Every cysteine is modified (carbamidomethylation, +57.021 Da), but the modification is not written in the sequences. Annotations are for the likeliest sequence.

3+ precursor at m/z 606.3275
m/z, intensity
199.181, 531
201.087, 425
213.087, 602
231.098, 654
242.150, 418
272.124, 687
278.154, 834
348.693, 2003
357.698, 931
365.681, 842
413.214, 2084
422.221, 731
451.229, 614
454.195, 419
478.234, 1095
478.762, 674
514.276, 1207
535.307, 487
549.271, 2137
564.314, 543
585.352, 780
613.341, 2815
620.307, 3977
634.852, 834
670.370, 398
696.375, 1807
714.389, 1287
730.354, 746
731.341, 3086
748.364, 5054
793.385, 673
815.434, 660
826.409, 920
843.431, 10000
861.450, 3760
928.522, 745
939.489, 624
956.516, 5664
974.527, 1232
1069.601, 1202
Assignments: 201.087 [int. AE] | 213.087 [int. TE-H2O] | 231.098 [int. TE] | 242.150 [int. IQ] | 272.124 [int. AAE] | 278.154 [y2] | 348.693 [b7-H2O^2+] | 357.698 [b7^2+] | 365.681 [y7-H2O^2+] | 413.214 [b8-H2O^2+] | 422.221 [b8^2+] | 478.234 [y4] | 478.762 [b9^2+] | 514.276 [b5] | 535.307 [b10^2+] | 549.271 [y5] | 585.352 [a6] | 613.341 [b6] | 620.307 [y6] | 634.852 [b12^2+] | 670.370 [b13^2+] | 696.375 [b7-H2O] | 714.389 [b7] | 730.354 [y7-H2O] | 731.341 [y7-NH3] | 748.364 [y7] | 815.434 [a8] | 826.409 [b8-NH3] | 843.431 [b8] | 861.450 [y8] | 928.522 [a9] | 939.489 [b9-NH3] | 956.516 [b9] | 974.527 [y9] | 1069.601 [b10]
Peptide call: [Carbamyl]-RVAGSVTELIQAAEAMK
Est. probability: 99%
Mods: carbamylation on the N-terminus
Monoisotopic mass: 1815.9513 Da
Precursor error: +5.2 ppm
Matched intensity: 96%
Cleavages seen: 10 of 16
Protein: Talin-1 (TLN1, Q9Y490)
Position in protein: 2275-2291

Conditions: Sample: Homo sapiens. Recorded for this sample: run type: fraction series; material: cell lysate tryptic digest; method: 2D SCX-RP UHPLC-MS/MS, long gradients; fraction: SCX 20 mM salt step. Digestion: trypsin. Fragmentation: HCD.